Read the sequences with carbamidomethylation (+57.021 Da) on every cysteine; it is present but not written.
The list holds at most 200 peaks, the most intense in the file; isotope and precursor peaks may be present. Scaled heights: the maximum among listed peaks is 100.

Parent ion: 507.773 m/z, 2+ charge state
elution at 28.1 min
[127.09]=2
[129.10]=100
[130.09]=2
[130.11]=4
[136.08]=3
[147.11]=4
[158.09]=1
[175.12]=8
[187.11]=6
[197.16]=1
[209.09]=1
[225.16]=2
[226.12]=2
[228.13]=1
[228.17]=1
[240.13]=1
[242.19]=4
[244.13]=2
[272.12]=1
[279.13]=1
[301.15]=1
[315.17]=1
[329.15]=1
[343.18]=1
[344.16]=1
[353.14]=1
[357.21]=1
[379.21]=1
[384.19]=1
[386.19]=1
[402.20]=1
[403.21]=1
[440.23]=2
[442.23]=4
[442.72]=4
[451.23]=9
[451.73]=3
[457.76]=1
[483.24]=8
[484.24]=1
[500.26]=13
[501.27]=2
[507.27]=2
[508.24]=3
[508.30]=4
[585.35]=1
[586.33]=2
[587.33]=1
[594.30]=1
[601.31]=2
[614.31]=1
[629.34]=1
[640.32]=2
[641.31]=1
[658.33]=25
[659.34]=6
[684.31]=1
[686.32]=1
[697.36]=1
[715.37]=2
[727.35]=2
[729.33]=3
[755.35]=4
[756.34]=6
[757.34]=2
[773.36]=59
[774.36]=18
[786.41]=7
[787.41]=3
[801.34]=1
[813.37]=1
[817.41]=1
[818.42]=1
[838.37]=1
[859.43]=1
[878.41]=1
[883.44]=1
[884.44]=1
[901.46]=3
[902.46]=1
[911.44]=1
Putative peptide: IKN[Deamidated]GTPPMR
Estimated confidence: very high, 99%
Also possible: none close
Calculated monoisotopic mass: 1013.5328 Da; Share of listed intensity explained: 53%; Cleavages seen: 7 of 8; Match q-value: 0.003; Order taken from the database: P7-M8
Fragment assignments: 175.12 is y1 +R, 403.21 is y3 +PM, 500.26 is y4 +P, 601.31 is y5 +T, 658.33 is y6 +G, 773.36 is y7 +N[Deamidated], 901.46 is y8 +K, 451.23 is y8^2, 242.19 is b2 +IK, 357.21 is b3 +N[Deamidated], 158.09 is y1-17, 386.19 is y3-17, 483.24 is y4-17, 640.32 is y6-18, 641.31 is y6-17, 755.35 is y7-18, 756.34 is y7-17, 883.44 is y8-18, 442.23 is y8-18^2, 442.72 is y8-17^2, 225.16 is b2-17, 244.13 is internal KN[Deamidated], 301.15 is internal KN[Deamidated]G, 402.20 is internal KN[Deamidated]GT, 451.73 is y8^2 iso1, 484.24 is y4-17 iso1, 501.27 is y4 iso1, 659.34 is y6 iso1, 757.34 is y7-17 iso1, 774.36 is y7 iso1, 884.44 is y8-18 iso1, 902.46 is y8 iso1

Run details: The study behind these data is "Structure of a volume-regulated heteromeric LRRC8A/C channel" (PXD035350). Species in the dataset: Homo sapiens and Mus musculus. Digestion of the proteins employed trypsin. Note that the instrument was Orbitrap Exploris 480.